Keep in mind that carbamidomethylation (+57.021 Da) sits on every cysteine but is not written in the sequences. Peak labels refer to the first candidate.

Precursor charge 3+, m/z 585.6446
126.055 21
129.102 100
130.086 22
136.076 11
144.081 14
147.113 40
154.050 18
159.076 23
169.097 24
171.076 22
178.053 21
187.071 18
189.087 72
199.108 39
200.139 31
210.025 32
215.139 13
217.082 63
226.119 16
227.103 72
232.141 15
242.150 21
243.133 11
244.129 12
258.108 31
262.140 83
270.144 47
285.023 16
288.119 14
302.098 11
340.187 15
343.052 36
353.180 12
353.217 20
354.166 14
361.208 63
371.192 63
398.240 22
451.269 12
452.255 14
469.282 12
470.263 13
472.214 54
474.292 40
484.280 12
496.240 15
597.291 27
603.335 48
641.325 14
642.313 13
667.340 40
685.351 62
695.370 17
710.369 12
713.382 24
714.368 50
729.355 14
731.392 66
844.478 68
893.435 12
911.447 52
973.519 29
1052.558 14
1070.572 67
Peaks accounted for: 147.113 (y1 +K); 262.140 (y2 +D); 361.208 (y3 +V); 474.292 (y4 +I); 603.335 (y5 +E); 731.392 (y6 +Q); 844.478 (y7 +I); 973.519 (y8 +E); 1070.572 (y9 +P); 217.082 (b2 +SE); 288.119 (b3 +A); 685.351 (b7); 911.447 (b9 +PE); 641.325 (b12++ +IQE); 129.102 (y1-H2O); 130.086 (y1-NH3); 244.129 (y2-H2O); 713.382 (y6-H2O); 714.368 (y6-NH3); 1052.558 (y9-H2O); 496.240 (b5-NH3); 667.340 (b7-H2O); 893.435 (b9-H2O); 189.087 (a2); 169.097 (int PA); 199.108 (int TP); 200.139 (int AK); 215.139 (int EI-CO); 227.103 (int PE); 242.150 (int IQ); 243.133 (int EI); 258.108 (int QE); 270.144 (int PAT); 340.187 (int PEI); 353.180 (int EIQ-H2O); 371.192 (int EIQ); 398.240 (int KPAT); 470.263 (int QEIV); 484.280 (int IQEI); 597.291 (int PEIQE); 710.369 (int PEIQEI)
Matches: {"SEAKPATPEIQEIVDK": 0.99}
Formula: C76H127N19O28
Cleavages seen: 11 of 15
Measured neutral mass: 1753.912 Da
Termini: one end was not made by the enzyme
Residues the ladder does not order: S1-E2, K4-T7

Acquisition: Sample source (organism): Homo sapiens. Conditions of this sample: material: eccrine sweat; clinical group: healthy. Proteins were proteolysed with trypsin. The data come from Q Exactive Plus. Multiply charged fragments may be listed at their singly charged m/z, since the data were charge-deconvoluted.